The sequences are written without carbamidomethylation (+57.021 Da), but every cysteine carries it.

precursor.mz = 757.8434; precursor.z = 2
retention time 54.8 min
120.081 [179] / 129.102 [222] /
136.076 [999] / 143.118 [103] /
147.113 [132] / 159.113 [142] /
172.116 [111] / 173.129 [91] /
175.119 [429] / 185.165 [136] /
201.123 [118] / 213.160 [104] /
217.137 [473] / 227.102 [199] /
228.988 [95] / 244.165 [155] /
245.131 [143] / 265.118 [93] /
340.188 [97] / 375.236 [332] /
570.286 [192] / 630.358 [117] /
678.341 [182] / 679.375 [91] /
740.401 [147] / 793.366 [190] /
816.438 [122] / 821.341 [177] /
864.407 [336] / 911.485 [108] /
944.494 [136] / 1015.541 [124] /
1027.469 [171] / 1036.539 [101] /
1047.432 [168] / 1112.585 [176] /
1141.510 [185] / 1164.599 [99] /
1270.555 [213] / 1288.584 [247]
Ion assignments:
136.076 imm. Y
217.137 a2
175.119 y1
864.407 y7
1270.555 y10
793.366 y6
1141.510 y9
678.341 y5
1027.469 y8
245.131 b2
185.165 internal IV-CO
213.160 internal IV
Candidates:
- MLENYADCIVMR [99%]
Elemental formula: C63H103N17O20S3
Cleavages seen: 7 of 11
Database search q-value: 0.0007

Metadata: Experimental condition: organism: Metallosphaera javensis and Candidatus Micrarchaeota ARM-1; material: whole cells; treatment: co-culture with symbiont ARM-1. Peptides were generated by digestion with trypsin. Run on Orbitrap Exploris 480, fragmented with HCD.